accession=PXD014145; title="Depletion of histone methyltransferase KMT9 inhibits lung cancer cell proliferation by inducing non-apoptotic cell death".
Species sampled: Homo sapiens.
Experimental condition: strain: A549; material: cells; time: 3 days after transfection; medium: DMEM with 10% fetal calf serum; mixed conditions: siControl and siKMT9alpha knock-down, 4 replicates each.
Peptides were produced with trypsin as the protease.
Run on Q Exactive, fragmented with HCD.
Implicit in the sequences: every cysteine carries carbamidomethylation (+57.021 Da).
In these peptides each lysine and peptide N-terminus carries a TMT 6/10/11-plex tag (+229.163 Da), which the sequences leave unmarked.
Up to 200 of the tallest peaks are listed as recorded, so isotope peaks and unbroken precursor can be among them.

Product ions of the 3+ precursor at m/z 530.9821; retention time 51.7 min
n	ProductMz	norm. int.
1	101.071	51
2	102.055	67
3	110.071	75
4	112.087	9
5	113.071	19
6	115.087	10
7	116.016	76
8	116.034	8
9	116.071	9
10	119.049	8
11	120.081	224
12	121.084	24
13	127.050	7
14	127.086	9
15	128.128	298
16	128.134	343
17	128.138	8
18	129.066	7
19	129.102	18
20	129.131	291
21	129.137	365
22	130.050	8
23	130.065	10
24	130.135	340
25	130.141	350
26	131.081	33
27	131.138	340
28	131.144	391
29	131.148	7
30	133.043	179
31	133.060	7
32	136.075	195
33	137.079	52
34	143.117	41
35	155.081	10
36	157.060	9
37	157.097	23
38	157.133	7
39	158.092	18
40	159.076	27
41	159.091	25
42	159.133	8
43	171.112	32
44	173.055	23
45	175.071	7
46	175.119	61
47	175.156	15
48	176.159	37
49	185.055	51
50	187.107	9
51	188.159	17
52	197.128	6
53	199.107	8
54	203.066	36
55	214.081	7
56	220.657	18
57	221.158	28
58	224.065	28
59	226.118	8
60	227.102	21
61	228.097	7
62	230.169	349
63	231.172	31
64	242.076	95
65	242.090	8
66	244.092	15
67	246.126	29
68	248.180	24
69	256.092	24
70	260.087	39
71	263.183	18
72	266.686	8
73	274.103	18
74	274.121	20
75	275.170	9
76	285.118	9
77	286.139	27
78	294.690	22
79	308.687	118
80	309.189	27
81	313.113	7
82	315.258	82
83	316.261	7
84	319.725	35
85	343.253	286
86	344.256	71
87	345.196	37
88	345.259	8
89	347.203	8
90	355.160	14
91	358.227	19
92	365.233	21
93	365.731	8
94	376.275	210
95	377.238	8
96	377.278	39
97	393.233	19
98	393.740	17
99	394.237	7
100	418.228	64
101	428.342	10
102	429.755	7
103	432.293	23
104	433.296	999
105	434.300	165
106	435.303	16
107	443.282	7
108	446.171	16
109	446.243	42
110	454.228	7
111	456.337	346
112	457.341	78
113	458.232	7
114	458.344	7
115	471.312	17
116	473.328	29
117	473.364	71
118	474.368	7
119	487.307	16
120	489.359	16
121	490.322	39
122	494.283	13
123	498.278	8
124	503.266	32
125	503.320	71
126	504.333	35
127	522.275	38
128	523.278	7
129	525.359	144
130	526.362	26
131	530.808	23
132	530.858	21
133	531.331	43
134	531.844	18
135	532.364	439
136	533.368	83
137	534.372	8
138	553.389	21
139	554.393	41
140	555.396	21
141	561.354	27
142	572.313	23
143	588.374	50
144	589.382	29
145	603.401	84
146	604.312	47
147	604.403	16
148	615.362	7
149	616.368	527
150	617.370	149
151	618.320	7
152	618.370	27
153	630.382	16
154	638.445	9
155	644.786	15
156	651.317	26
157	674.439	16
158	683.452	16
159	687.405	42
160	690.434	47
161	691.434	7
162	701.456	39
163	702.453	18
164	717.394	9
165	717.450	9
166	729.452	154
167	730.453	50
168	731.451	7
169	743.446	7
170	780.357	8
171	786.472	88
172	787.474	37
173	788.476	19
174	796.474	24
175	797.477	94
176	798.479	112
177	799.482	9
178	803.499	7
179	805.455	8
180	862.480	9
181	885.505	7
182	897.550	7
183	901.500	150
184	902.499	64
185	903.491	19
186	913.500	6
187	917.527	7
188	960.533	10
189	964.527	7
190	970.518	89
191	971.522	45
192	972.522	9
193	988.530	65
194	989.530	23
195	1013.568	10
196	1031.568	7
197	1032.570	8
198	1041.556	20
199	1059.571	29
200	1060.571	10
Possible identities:
1. IICLGDSAVGK (prob. 0.99)
Modified residues: only the fixed ones
Monoisotopic mass: 1589.9217 Da
Intensity explained: 69%
Backbone bonds with an ion: 10 of 10
Precursor neutral mass: 1589.924 Da
Marked peaks:
433.296	y2
616.368	b3
131.144	tag reporter
129.137	tag reporter
130.141	tag reporter
230.169	tag ion
456.337	b2
128.134	tag reporter
130.135	tag reporter
131.138	tag reporter
128.128	tag reporter
129.131	tag reporter
343.253	b1
376.275	y1
133.043	immonium C(cam)
434.300	y2 13C
729.452	b4
901.500	b6
617.370	b3 13C
242.076	internal-GDS-H2O
970.518	b7-H2O
786.472	b5
603.401	y4
315.258	a1
457.341	b2 13C
344.256	b1 13C
988.530	b7
902.499	b6 13C
185.055	internal-DS-H2O
588.374	a3
730.453	b4 13C
690.434	y5
971.522	b7-H2O 13C
143.117	internal-LG-CO
260.087	internal-GDS
701.456	a4
377.278	y1 13C
787.474	b5 13C
203.066	internal-DS
131.081	internal-SA-CO
171.112	internal-LG
231.172	tag ion 13C
1059.571	b8
246.126	internal-IC-CO
589.382	a3 13C
618.370	b3 13C2
286.139	internal-LGD
159.076	internal-SA
256.092	internal-DSA-H2O
157.097	internal-VG
989.530	b7 13C
173.055	internal-GD
274.121	internal-IC
1041.556	b8-H2O
788.476	b5 13C2
129.102	internal-VG-CO
274.103	internal-DSA
702.453	a4 13C
446.171	internal-CLGD
435.303	y2 13C2
604.403	y4 13C
960.533	a7
428.342	a2
1060.571	b8 13C
972.522	b7-H2O 13C2
862.480	y7
345.259	b1 13C2
1032.570	a8 13C
128.138	tag reporter
805.455	y6
266.686	y3++
175.071	internal-DS-CO
691.434	y5 13C
316.261	a1 13C
458.344	b2 13C2
731.451	b4 13C2
1031.568	a8
131.148	tag reporter